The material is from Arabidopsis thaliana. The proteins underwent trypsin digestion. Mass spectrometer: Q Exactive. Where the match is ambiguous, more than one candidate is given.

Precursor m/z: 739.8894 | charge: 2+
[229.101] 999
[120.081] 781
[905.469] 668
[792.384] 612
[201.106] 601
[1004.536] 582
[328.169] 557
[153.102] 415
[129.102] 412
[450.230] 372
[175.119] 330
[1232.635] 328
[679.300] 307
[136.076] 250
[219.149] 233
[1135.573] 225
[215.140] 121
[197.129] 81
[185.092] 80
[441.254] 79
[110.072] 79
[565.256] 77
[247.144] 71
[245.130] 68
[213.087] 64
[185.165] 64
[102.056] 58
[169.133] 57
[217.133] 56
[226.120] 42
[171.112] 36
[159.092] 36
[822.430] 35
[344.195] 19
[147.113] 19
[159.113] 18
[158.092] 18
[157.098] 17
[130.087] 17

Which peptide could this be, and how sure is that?
VFPMVILNDSSTR
How sure: firm, 99%

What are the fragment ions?
120.081: imm. F; 158.092: y1-NH3; 175.119: y1; 201.106: internal PM-CO; 217.133: internal FP-CO; 219.149: a2; 229.101: internal PM; 245.130: internal FP; 247.144: b2; 328.169: internal PMV; 344.195: b3; 441.254: internal PMVI; 450.230: y4; 565.256: y5; 679.300: y6; 792.384: y7; 905.469: y8; 1004.536: y9; 1135.573: y10; 1232.635: y11